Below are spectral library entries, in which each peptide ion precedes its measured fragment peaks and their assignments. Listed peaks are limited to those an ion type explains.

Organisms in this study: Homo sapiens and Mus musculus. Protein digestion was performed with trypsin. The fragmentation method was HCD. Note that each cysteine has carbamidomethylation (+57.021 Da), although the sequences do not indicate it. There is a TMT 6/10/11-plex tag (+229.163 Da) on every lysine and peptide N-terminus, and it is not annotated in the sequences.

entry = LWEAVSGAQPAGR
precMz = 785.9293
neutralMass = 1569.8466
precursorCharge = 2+
n	m/z (Th)	INTENSITY	Ion
1	141.102	33	internal-PA-CO
2	158.092	61	y1-NH3
3	159.091	44	W immonium
4	169.097	51	internal-PA
5	175.119	147	y1
6	215.114	36	y2-NH3
7	226.118	37	internal-QP
8	230.170	1000	whole tag
9	232.140	33	y2
10	286.151	37	y3-NH3
11	315.259	280	a1
12	316.128	26	internal-WE
13	343.254	411	b1
14	383.204	235	y4-NH3
15	387.168	48	internal-WEA
16	400.230	158	y4
17	501.339	43	a2
18	511.260	27	y5-NH3
19	529.332	113	b2
20	630.382	70	a3
21	656.344	75	y7
22	658.375	247	b3
23	701.418	26	a4
24	729.412	256	b4
25	743.379	143	y8
26	776.928	38	p-H2O++
27	800.487	27	a5
28	828.477	115	b5
29	842.445	86	y9
30	913.483	217	y10
31	915.508	58	b6
32	954.522	31	b7-H2O
33	972.533	103	b7
34	1042.524	168	y11
35	1171.630	87	b9
36	1228.601	267	y12
Probability correct: 0.99

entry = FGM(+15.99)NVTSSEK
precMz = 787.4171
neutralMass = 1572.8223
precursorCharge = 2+
n	m/z (Th)	INTENSITY	Ion
1	230.169	573	whole tag
2	349.241	168	a1
3	376.274	198	y1
4	377.237	85	b1
5	434.259	56	b2
6	505.321	51	y2
7	592.348	55	y3
8	679.378	128	y4
9	755.417	1000	p-CH4SO++
10	780.425	104	y5
11	879.493	56	y6
12	993.550	51	y7
13	1133.597	60	y9-CH4SO
Probability correct: 0.99

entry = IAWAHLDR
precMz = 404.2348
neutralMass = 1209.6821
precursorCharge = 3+
n	m/z (Th)	INTENSITY	Ion
1	110.071	755	H immonium
2	112.086	33	R-NH3 immonium
3	158.091	92	y1-NH3
4	159.091	523	W immonium
5	175.118	710	y1
6	181.108	39	internal-AH-CO
7	201.122	30	internal-LD-CO
8	209.102	106	internal-AH
9	223.154	143	internal-HL-CO
10	229.117	29	internal-LD
11	230.169	615	whole tag
12	251.149	165	internal-HL
13	270.647	236	y4++
14	273.118	140	y2-NH3
15	290.144	199	y2
16	315.258	271	a1
17	322.187	34	internal-AHL
18	343.253	595	b1
19	366.173	30	internal-HLD
20	386.201	37	y3-NH3
21	386.295	130	a2
22	414.290	1000	b2
23	523.261	47	y4-NH3
24	540.287	314	y4
25	572.373	213	a3
26	600.369	367	b3
27	611.324	166	y5
28	643.410	28	a4
29	671.407	154	b4
30	797.401	33	y6
31	868.434	35	y7
Probability correct: 0.99

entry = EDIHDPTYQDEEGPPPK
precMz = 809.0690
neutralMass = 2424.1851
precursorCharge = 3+
n	m/z (Th)	INTENSITY	Ion
1	110.071	123	H immonium
2	136.075	74	Y immonium
3	155.080	86	internal-GP
4	230.169	608	whole tag
5	237.166	75	y2++
6	285.692	200	y3++
7	292.127	88	internal-YQ
8	334.221	146	y4++
9	359.210	107	b1
10	362.695	86	b4++
11	376.274	407	y1
12	420.207	631	b5++
13	473.327	679	y2
14	474.238	672	b2
15	510.251	294	b7-H2O++
16	519.258	163	b7++
17	570.379	750	y3
18	587.320	426	b3
19	605.258	108	internal-PTYQD
20	667.432	360	y4
21	724.374	187	b4
22	839.406	1000	b5
23	982.549	104	y7
Probability correct: 0.99